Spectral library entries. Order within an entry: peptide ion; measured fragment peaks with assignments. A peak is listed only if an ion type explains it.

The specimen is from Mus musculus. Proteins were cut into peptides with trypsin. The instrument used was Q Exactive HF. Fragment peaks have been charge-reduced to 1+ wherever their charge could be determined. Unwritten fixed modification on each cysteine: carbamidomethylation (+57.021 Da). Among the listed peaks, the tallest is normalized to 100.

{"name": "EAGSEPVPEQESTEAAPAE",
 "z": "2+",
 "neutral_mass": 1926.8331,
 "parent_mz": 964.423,
 "mz_array": [141.1025,148.0607,169.0974,219.0978,227.1028,240.1345,258.1089,298.1399,316.1507,326.1714,327.1310,345.1411,355.1613,387.1876,456.1710,474.1844,484.2040,553.2264,571.2373,652.2944,670.3041,672.2853,680.3257,896.3993,1024.4611,1153.5048,1240.5345,1258.5414,1594.6855,1612.6980],
 "intensity_array": [12,3,27,11,2,1,2,2,100,3,2,1,5,10,4,5,11,3,5,5,14,1,1,1,2,2,2,3,7,11],
 "ion": ["internal AP-28","y1","internal AP","y2","internal EP","internal AAP","b3","y3-18","y3","internal EPV","b4-18","b4","internal PEQ","y4","b5-18","b5","internal PEQE","b6-18","b6","b7-18","b7","internal PEQEST","internal PVPEQE","b9","b10","b11","b12","y12","b16-18","b16"]}
Estimated confidence: confident

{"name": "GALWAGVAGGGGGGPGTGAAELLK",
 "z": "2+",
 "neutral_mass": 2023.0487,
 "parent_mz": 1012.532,
 "mz_array": [147.1130,159.0919,200.1033,228.1346,242.1501,258.1241,260.1975,299.1717,300.1714,315.1463,373.2815,400.2343,414.2135,428.2295,471.2712,499.2674,502.3247,528.2949,538.2771,556.2889,573.3624,627.3658,637.3475,644.4004,655.3577,698.3990,701.4187,708.3852,726.3992,783.4092,798.9234,802.4623,891.9617,956.5442,1070.5861,1127.6064,1184.6274,1241.6490,1298.6722,1351.6975,1369.7102,1468.7714,1525.8004,1596.8339],
 "intensity_array": [3,22,3,1,9,1,6,1,2,11,5,4,2,11,6,15,4,5,1,11,5,7,10,1,20,4,8,1,6,1,1,1,2,20,9,15,18,25,88,4,100,14,52,23],
 "ion": ["y1","immonium W","internal GAA","internal AGV","b3","internal WA","y2","internal AGVA","internal LW","internal WAG","y3","a4","internal WAGV","b4","a5","b5","y4","a6","b6-18","b6","y5","y6-17","b7-18","y6","b7","a8","y7","b8-18","b8","b9","y20^2+","y8","y21^2+","y10","y12","y13","y14","y15","y16","y17-18","y17","y18","y19","y20"]}
Estimated confidence: confident

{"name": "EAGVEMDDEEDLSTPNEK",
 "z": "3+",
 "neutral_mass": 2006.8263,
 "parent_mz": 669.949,
 "mz_array": [147.1128,157.0970,173.0923,173.1286,183.0765,199.1085,201.0871,201.1233,212.1027,217.0818,227.0659,229.1181,231.0617,244.0925,244.1289,245.0768,258.1085,258.1450,276.1556,286.1396,329.1819,339.1658,341.1454,356.1082,357.1753,360.1036,373.1715,374.1195,390.1981,442.1945,468.2095,469.2411,470.2238,486.2209,487.2510,489.1447,491.1444,570.2883,588.2991,599.2491,617.2604,657.3221,675.3305,732.2838,788.4164,829.3060,847.3152,903.4410,976.3572,1032.4847,1202.4120,1220.4250],
 "intensity_array": [2,3,2,3,10,1,4,10,9,2,3,3,3,2,3,12,4,7,6,7,6,15,13,4,9,5,3,2,6,1,15,1,3,8,90,2,4,2,35,2,3,5,100,1,17,2,7,32,6,3,2,25],
 "ion": ["y1","internal GV","a2","internal LS-28","b2-18","internal TP","b2","internal LS","internal PN","internal DE-28","internal DE-18","internal VE","internal DD","internal NE","y4^2+","internal DE","b3","y2-18","y2","y5-17^2+","a4","b4-18","internal PNE","internal DEE-18","b4","internal DDE","y3-17","internal DEE","y3","internal TPNE","b5-18","y4-18","y4-17","b5","y4","internal DDEE","internal EMDD","y5-18","y5","b6-18","b6","y6-18","y6","b7","y7","b8-18","b8","y8","b9","y9","b11-18","b11"]}
Estimated confidence: confident